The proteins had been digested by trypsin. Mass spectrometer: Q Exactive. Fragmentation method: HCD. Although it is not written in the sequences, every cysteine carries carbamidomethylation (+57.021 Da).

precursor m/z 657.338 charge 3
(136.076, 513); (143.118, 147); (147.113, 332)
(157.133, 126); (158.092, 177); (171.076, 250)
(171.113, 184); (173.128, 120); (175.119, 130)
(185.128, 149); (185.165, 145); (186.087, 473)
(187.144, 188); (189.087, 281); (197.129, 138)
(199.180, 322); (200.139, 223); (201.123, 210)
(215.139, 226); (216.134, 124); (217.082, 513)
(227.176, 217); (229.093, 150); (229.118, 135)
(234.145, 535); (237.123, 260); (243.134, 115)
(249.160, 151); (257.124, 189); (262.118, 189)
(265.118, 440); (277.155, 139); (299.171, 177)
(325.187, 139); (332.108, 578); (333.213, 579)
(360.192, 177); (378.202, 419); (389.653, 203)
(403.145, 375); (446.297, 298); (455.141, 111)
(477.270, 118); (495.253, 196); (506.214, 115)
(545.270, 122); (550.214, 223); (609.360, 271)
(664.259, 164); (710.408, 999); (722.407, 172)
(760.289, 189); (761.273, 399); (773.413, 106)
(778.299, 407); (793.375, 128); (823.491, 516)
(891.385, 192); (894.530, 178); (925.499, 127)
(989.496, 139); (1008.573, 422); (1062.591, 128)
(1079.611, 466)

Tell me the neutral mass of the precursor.
Applying (m/z − 1.00728) × 3 yields 1968.992 Da.

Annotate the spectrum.
136.076 immonium Y, 147.113 y1, 157.133 IA-28 internal, 158.092 AN-28 internal, 185.128 IA internal, 186.087 AN internal, 189.087 a2, 215.139 y4-17^2+, 216.134 y2-18, 217.082 b2, 229.093 NN internal, 234.145 y2, 237.123 TY-28 internal, 249.160 YI-28 internal, 257.124 ANA internal, 262.118 FN internal, 265.118 TY internal, 277.155 YI internal, 299.171 NIA internal, 332.108 b3, 333.213 y3, 360.192 ITY-18 internal, 378.202 ITY internal, 403.145 b4, 446.297 y4, 477.270 TYIV internal, 550.214 b5, 609.360 y5, 664.259 b6, 710.408 y6, 760.289 b7-18, 761.273 b7-17, 778.299 b7, 823.491 y7, 891.385 b8, 894.530 y8, 1008.573 y9, 1062.591 y10-17, 1079.611 y10

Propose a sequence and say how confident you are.
TDN[Deamidated]AFNNIANAITYIVSK - 0.99

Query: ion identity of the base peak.
Peak at m/z 710.408, assigned y6: the last 6 residues (TYIVSK), charge 1+.

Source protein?
Methyl-accepting chemotaxis sensory transducer (Cthe_3156, A3DK72, Acetivibrio thermocellus), residues 322 to 339.

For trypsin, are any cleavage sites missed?
None.

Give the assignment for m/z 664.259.
That's b6 at m/z 664.259, in other words the first 6 residues (TDNAFN), charge 1+.